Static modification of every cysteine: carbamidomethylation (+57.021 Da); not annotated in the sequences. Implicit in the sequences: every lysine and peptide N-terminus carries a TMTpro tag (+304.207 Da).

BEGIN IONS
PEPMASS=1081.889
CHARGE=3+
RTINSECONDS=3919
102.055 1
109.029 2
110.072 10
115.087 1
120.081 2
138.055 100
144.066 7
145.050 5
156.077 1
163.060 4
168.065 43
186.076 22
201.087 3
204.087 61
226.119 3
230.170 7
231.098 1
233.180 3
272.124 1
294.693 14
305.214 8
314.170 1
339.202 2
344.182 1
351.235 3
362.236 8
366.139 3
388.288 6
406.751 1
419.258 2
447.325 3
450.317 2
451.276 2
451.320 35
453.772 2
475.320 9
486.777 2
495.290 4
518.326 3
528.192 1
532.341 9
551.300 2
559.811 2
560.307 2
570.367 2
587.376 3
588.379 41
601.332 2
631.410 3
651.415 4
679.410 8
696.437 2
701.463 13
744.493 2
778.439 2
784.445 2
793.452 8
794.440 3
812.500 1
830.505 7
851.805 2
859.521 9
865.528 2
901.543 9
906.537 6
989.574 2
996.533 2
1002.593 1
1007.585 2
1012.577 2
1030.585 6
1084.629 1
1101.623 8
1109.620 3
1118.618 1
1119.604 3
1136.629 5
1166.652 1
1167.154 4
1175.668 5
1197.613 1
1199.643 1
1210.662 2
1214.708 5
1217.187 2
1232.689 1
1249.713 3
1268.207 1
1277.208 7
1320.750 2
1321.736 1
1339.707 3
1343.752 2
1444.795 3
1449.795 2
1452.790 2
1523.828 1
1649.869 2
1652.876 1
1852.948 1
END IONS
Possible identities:
1) GLGFN[Glycan:HexNAc2Hex3]LTELAEAEIHK as its M+1 isotope, probability 0.90
Elemental formula: C128[13C]14H230N24[15N]4O56
Share of listed intensity explained: 82%
Cleavages seen: 15 of 15
Protein match: Alpha-1-antiproteinase (SERPINA1, P34955)
Location: 101-116
Neutral mass: 3242.645 Da (M+1 peak)
Stretches of unproven order: none
Peak identities: imm(E) = 102.055 | imm(H) = 110.072 | imm(F) = 120.081 | HexNAc fragment oxonium = 138.055 | HexNAc fragment oxonium = 144.066 | HexNAc-2H2O oxonium = 168.065 | HexNAc-H2O oxonium = 186.076 | internal-AE = 201.087 | HexNAc oxonium = 204.087 | internal-TE = 231.098 | internal-AEA = 272.124 | y2++ = 294.693 | tag ion = 305.214 | internal-ELA = 314.170 | internal-LTE = 344.182 | y3++ = 351.235 | b1 = 362.236 | HexHexNAc oxonium = 366.139 | y4-H2O++ = 406.751 | a2 = 447.325 | y5++ = 451.276 | y1 = 451.320 | b2 = 475.320 | Hex2HexNAc oxonium = 528.192 | b3 = 532.341 | y2-H2O = 570.367 | y2 = 588.379 | a4 = 651.415 | b4 = 679.410 | y3 = 701.463 | b5 = 793.452 | y4-H2O = 812.500 | y4 = 830.505 | Y1+++ = 851.805 | y5 = 901.543 | b6 = 906.537 | b7-H2O = 989.574 | b7 = 1007.585 | y6-H2O = 1012.577 | y6 = 1030.585 | y7 = 1101.623 | b8-H2O = 1118.618 | b8-NH3 = 1119.604 | b8 = 1136.629 | Y0++ = 1175.668 | y8 = 1214.708 | b9-NH3 = 1232.689 | b9 = 1249.713 | Y1++ = 1277.208 | b10 = 1320.750 | y9 = 1343.752 | y10 = 1444.795 | b11 = 1449.795 | b13 = 1649.869

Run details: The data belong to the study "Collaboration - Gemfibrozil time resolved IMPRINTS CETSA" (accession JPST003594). The sample under study is from Homo sapiens. Sample details: strain: PC3; fraction: 12. The peptides come from proteins digested with trypsin. Fragment spectra were generated by HCD and measured on Q Exactive.